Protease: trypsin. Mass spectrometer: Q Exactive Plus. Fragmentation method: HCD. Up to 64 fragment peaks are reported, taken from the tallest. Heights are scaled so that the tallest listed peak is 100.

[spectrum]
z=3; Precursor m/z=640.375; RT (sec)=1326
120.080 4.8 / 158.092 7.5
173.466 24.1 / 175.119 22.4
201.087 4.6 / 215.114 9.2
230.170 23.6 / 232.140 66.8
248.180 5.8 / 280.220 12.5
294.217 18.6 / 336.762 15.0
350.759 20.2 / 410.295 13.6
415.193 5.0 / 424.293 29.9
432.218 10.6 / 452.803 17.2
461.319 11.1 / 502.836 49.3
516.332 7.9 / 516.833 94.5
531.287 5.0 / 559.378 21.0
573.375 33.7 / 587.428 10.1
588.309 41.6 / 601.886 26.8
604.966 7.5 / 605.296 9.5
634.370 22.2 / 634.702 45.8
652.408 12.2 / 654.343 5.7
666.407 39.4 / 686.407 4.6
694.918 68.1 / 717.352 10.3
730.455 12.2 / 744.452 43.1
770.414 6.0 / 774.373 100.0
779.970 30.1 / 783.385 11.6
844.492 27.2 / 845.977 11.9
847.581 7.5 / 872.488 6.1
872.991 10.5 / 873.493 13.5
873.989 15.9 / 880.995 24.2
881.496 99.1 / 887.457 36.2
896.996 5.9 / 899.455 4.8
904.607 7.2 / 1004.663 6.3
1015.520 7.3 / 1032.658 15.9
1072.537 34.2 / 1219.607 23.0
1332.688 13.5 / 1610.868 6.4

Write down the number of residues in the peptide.
It contains 14 residues.

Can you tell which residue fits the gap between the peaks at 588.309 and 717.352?
A difference of 129.043 is observed; it matches glutamate (E), residue mass 129.043.

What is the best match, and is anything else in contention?
[TMT6plex]-K[TMT6plex]LFGQIGEGVAEGR
Probability correct: 0.99

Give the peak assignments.
120.08 is imm F; 158.09 is y1-NH3; 175.12 is y1; 201.09 is internal AE; 215.11 is y2-NH3; 230.17 is cleaved tag; 232.14 is y2; 294.22 is b1^2; 350.76 is b2^2; 415.19 is y4-NH3; 424.29 is b3^2; 432.22 is y4; 452.80 is b4^2; 516.83 is b5^2; 531.29 is y5; 573.38 is b6^2; 587.43 is b1; 588.31 is y6; 601.89 is b7^2; 634.37 is parent-H2O^3; 634.70 is parent-NH3^3; 666.41 is b8^2; 686.41 is b9-NH3^2; 694.92 is b9^2; 717.35 is y7; 744.45 is b10^2; 774.37 is y8; 779.97 is b11^2; 844.49 is b12^2; 847.58 is b3; 887.46 is y9; 904.61 is b4; 1004.66 is a5; 1015.52 is y10; 1032.66 is b5; 1072.54 is y11; 1219.61 is y12; 1332.69 is y13

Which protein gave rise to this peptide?
L-glutamate gamma-semialdehyde dehydrogenase (CTHT_0060010, G0SEX2, Chaetomium thermophilum), residues 277 to 290.

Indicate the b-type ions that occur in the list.
b1, b2, b3, b4, b5, b6, b7, b8, b9, b10, b11 and b12.